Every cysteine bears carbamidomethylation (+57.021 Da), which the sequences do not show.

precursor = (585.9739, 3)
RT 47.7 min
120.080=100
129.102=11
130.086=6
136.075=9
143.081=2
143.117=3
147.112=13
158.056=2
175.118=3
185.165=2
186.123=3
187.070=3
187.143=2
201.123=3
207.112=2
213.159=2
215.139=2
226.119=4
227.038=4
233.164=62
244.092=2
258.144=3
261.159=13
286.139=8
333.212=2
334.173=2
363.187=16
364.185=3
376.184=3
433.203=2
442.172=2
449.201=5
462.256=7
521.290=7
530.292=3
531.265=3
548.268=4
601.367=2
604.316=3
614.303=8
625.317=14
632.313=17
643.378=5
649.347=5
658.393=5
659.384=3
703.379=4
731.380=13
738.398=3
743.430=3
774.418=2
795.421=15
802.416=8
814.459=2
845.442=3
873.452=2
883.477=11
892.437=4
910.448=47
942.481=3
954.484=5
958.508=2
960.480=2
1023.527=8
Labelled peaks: 120.080 [immonium F], 129.102 [y1-H2O], 130.086 [y1-NH3], 147.112 [y1], 333.212 [y3], 521.290 [y5], 531.265 [b4], 604.316 [y12-H2O++], 614.303 [b5-H2O], 632.313 [b5], 649.347 [y6], 731.380 [b6], 774.418 [a7], 802.416 [b7], 873.452 [b8], 942.481 [b9-H2O], 954.484 [y9], 960.480 [b9]
Match: (carb)-SRPFTVAASFQSTSVK
How sure: 80%
Alternatives: none of these - 20%

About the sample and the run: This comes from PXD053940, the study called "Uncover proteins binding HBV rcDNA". Sample species: Homo sapiens. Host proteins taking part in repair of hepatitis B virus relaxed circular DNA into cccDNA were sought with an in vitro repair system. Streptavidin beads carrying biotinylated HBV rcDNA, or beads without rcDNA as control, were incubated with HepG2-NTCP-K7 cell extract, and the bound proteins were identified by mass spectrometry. Recorded for this sample: strain: HepG2-NTCP-K7; material: cell extract; time: 5 min; extract: streptavidin bead pull-down, urea elution. Digestion was done with trypsin. Fragmentation by HCD; spectra measured on Orbitrap Exploris 480.